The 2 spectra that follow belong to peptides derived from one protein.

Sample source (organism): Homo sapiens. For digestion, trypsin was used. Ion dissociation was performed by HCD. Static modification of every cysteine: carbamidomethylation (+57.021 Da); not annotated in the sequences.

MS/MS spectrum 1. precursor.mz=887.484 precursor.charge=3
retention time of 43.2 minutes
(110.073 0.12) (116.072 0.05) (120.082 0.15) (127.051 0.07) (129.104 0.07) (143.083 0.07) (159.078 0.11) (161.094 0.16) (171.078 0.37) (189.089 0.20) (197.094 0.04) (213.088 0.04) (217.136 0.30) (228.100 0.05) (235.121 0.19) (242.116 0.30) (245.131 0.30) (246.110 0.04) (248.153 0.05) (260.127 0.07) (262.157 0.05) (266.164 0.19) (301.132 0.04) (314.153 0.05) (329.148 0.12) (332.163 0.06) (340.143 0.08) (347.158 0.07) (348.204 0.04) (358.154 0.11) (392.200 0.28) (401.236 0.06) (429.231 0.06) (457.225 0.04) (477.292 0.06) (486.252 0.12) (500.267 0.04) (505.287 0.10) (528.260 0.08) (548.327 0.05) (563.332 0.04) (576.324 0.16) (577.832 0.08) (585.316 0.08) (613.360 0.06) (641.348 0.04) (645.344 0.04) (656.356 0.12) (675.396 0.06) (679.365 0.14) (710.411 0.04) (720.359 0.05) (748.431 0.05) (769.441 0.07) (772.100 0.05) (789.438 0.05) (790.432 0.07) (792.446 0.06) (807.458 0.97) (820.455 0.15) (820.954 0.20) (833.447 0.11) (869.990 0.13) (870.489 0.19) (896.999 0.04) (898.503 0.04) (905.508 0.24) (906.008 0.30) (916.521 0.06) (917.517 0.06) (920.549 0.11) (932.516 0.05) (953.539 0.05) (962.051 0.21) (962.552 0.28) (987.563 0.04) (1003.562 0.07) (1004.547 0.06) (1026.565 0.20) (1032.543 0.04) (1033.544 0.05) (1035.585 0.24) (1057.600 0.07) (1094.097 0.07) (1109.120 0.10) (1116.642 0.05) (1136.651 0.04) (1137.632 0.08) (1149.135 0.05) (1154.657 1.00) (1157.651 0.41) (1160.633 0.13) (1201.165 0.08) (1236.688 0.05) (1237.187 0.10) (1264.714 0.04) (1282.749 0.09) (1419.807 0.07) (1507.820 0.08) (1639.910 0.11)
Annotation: 563.332 = y4, 710.411 = y5 +F, 807.458 = y6 +P, 920.549 = y7 +I, 1057.600 = y8 +H, 1154.657 = y9 +P, 577.832 = y9++, 1282.749 = y10 +K, 1419.807 = y11 +H, 1639.910 = y13 +GY, 820.455 = y13++, 869.990 = y14++ +V, 905.508 = y15++ +A, 962.051 = y16++ +L, 1035.585 = y17++ +F, 1109.120 = y18++ +F, 1157.651 = y19++ +P, 1201.165 = y20++ +S, 1236.688 = y21++ +A, 189.089 = b2 +TS, 260.127 = b3 +A, 347.158 = b4 +S, 129.104 = y1-H2O, 790.432 = y6-NH3, 1137.632 = y9-NH3, 896.999 = y15-NH3++, 953.539 = y16-NH3++, 1149.135 = y19-NH3++, 171.078 = b2-H2O, 242.116 = b3-H2O, 329.148 = b4-H2O, 161.094 = a2, 159.078 = internal SA, 217.136 = internal PF-CO, 228.100 = internal SAS-H2O, 235.121 = internal PH, 245.131 = internal PF, 246.110 = internal SAS, 266.164 = internal HK, 301.132 = internal YH, 314.153 = internal SPF-H2O, 332.163 = internal SPF, 348.204 = internal PHI, 358.154 = internal GYH, 392.200 = internal PFF, 401.236 = internal PFR, 429.231 = internal YHK, 457.225 = internal VGYH, 486.252 = internal GYHK, 505.287 = internal PFFL, 576.324 = internal PFFLA, 675.396 = internal PFFLAV, 748.431 = internal PHIPFR, 110.073 = H immonium, 120.082 = F immonium, 820.954 = y13++ isotope, 870.489 = y14++ isotope, 906.008 = y15++ isotope, 962.552 = y16++ isotope, 1237.187 = y21++ isotope
Suggested sequence: TSASPFFLAVGYHKPHIPFRYPK, firm

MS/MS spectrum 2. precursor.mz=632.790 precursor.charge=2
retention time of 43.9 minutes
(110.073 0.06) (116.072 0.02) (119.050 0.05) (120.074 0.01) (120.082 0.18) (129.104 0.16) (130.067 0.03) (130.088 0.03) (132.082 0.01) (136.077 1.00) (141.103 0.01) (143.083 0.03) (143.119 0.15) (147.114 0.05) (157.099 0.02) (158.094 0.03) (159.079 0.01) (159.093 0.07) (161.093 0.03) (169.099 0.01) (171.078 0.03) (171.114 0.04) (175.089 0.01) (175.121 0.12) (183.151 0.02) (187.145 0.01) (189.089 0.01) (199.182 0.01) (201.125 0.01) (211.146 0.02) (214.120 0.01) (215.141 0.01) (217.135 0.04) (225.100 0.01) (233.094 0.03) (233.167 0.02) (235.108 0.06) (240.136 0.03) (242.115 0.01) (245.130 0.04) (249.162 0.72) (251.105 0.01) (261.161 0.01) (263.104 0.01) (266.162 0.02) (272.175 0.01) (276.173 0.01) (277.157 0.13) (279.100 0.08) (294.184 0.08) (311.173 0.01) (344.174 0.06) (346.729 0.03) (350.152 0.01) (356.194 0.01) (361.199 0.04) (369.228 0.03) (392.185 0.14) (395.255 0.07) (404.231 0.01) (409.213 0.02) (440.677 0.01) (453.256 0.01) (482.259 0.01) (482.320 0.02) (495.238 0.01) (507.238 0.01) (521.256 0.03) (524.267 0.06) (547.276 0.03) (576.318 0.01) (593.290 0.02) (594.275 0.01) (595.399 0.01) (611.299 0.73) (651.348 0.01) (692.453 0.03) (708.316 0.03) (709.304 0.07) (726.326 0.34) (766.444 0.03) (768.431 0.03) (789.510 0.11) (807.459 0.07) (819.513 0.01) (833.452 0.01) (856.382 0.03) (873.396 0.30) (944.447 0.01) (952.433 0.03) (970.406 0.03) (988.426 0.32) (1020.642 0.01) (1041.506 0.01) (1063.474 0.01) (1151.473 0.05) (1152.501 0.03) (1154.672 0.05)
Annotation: 175.121 = y1 +R, 361.199 = y2 +W, 524.267 = y3 +Y, 611.299 = y4 +S, 726.326 = y5 +N[Deamidated], 873.396 = y6 +F, 988.426 = y7 +D, 277.157 = b2 +LY, 392.185 = b3 +D, 158.094 = y1-NH3, 344.174 = y2-NH3, 507.238 = y3-NH3, 593.290 = y4-H2O, 594.275 = y4-NH3, 708.316 = y5-H2O, 709.304 = y5-NH3, 970.406 = y7-H2O, 249.162 = a2, 233.094 = internal SY-H2O, 235.108 = internal DF-CO, 251.105 = internal SY, 263.104 = internal DF, 279.100 = internal YD, 350.152 = internal YW, 120.082 = F immonium, 136.077 = Y immonium, 159.093 = W immonium
Suggested sequence: LYDFN[Deamidated]SYWR, firm

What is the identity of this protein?
Iduronate 2-sulfatase (IDS, P22304).

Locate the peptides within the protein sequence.
LYDFNSYWR (102-110), TSASPFFLAVGYHKPHIPFRYPK (214-236).

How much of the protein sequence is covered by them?
They cover 32 of 550 residues (6%).